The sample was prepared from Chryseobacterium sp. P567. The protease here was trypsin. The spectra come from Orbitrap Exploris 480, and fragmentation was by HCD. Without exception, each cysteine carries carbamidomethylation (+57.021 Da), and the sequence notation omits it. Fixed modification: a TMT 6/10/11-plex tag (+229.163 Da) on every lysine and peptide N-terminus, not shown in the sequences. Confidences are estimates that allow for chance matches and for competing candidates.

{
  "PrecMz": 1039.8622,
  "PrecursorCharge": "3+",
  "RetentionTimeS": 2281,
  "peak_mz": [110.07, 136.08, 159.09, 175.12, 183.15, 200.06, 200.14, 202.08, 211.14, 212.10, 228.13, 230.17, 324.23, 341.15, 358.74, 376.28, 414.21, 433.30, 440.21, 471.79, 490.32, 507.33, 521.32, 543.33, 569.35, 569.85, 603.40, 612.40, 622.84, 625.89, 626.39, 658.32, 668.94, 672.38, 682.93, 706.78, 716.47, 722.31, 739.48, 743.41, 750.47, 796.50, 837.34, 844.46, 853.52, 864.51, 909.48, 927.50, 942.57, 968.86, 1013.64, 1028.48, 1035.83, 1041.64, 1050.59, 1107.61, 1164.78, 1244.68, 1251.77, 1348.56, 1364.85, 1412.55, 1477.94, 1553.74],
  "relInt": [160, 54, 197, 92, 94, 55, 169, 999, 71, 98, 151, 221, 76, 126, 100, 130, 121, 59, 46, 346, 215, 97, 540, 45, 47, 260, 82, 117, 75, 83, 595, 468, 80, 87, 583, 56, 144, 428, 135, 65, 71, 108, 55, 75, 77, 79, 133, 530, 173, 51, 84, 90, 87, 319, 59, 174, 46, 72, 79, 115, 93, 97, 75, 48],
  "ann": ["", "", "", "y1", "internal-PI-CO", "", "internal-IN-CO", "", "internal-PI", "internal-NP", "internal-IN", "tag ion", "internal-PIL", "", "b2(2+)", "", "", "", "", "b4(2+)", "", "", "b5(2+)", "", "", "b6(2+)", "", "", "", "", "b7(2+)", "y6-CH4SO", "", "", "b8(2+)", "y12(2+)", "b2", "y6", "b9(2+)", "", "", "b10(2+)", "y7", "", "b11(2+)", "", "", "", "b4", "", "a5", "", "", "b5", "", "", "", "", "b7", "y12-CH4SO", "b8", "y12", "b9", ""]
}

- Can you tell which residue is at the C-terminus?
  R (arginine).

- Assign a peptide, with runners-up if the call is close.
  1. KEPEVPILINNPSEMMDPSTM(+15.99)DR (99%)

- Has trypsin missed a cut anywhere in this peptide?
  Missed cleavage count: 1; located after K1.

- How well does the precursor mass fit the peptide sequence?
  Computed m/z 1039.8605, giving +1.6 ppm error.

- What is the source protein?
  Elongation factor 4 (lepA, A0A411DS79, Chryseobacterium indologenes), residues 377 to 399.

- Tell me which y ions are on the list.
  y1, y6, y7 and y12.